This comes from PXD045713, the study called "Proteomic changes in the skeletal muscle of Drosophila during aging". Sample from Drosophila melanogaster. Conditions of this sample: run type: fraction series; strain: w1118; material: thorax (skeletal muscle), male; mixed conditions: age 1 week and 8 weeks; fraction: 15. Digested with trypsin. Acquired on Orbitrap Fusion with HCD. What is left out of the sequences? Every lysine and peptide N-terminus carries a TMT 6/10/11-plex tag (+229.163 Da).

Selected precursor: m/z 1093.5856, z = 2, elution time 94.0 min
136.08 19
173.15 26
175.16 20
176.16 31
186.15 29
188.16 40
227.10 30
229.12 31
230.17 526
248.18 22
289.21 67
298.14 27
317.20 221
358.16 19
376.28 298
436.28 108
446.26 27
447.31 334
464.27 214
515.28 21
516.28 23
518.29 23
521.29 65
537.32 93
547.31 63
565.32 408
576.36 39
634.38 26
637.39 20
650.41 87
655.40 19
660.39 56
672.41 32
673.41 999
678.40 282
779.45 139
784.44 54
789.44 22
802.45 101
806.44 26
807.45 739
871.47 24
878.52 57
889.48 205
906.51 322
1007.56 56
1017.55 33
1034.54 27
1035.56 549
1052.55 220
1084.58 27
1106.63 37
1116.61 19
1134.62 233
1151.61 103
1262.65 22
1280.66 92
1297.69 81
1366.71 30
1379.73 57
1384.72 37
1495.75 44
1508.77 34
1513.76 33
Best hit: SFTLEVEVYSEPEAK - 99%
Chemical formula: C94[13C]8H158N18[15N]2O32
Share of listed intensity explained: 95%
Bond coverage: 14 of 14
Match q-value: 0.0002
Protein: Protein Obscurin (Obsc, A8DYP0)
Taxon: Drosophila melanogaster
Order taken from the database: none
Marked peaks:
376.28,y1
447.31,y2
576.36,y3
673.41,y4
802.45,y5
889.48,y6
1052.55,y7
1151.61,y8
1280.66,y9
1379.73,y10
1508.77,y11
317.20,b1
464.27,b2
565.32,b3
678.40,b4
807.45,b5
906.51,b6
1035.56,b7
1134.62,b8
1297.69,b9
1384.72,b10
1513.76,b11
655.40,y4-H2O
784.44,y5-H2O
871.47,y6-H2O
1034.54,y7-H2O
1262.65,y9-H2O
446.26,b2-H2O
547.31,b3-H2O
660.39,b4-H2O
789.44,b5-H2O
1017.55,b7-H2O
1116.61,b8-H2O
1366.71,b10-H2O
1495.75,b11-H2O
289.21,a1
436.28,a2
537.32,a3
650.41,a4
779.45,a5
878.52,a6
1007.56,a7
1106.63,a8
1084.58,precursor-H2O 2+
227.10,int. EP
229.12,int. EV
298.14,int. PEA
358.16,int. EVE
136.08,immonium Y
230.17,whole tag